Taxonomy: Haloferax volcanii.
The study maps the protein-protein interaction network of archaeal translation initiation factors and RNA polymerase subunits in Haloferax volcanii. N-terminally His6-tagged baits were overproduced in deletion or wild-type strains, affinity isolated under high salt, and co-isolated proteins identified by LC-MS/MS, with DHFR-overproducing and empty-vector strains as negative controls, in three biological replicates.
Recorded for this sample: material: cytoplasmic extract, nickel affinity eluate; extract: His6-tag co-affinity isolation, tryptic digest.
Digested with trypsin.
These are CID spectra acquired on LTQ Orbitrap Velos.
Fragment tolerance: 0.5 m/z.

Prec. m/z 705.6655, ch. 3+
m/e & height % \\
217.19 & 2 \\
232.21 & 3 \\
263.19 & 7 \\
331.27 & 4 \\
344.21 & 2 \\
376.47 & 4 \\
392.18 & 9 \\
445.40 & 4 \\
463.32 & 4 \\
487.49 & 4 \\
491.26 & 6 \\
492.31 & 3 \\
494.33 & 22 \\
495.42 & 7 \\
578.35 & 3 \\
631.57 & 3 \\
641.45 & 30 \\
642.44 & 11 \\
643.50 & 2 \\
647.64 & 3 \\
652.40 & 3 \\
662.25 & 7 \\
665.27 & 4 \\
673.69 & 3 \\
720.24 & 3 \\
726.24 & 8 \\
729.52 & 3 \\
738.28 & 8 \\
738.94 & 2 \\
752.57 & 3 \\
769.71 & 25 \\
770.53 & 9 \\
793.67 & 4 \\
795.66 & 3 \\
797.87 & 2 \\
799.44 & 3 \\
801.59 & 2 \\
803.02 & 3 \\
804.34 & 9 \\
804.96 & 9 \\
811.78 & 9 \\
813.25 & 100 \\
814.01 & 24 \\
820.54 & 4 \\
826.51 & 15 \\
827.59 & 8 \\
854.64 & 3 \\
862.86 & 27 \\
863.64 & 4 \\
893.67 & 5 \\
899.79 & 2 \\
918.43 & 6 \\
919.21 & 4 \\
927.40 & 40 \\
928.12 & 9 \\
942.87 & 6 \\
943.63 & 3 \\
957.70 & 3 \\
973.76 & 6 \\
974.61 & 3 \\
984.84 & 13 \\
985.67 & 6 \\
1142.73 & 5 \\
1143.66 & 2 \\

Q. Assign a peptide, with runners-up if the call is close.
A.
  FDEVSSKYGEFGQFYVGR 99%

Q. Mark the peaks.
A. y(2)+ 232.21 | b(2)+ 263.19 | y(3)+ 331.27 | b(3)+ 392.18 | a(4)+ 463.32 | b(4)+ 491.26 | y(4)+ 494.33 | y(4)+ M+1 495.42 | b(5)+ 578.35 | y(5)+ 641.45 | y(5)+ M+1 642.44 | b(6)+ 665.27 | y(12)++ 726.24 | b(13)++ 738.28 | y(13)++ 769.71 | b(14)++ 811.78 | y(14)++ 813.25 | y(7)+ 826.51 | y(7)+ M+1 827.59 | y(15)++ 862.86 | y(16)++ 927.40 | y(17)++ 984.84

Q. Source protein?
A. Heme-binding protein (FQA18_01475, A0A558GF54), residues 225 to 242 (shared; other genes: 2).

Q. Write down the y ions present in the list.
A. y2, y3, y4, y5, y7, y12, y13, y14, y15, y16 and y17.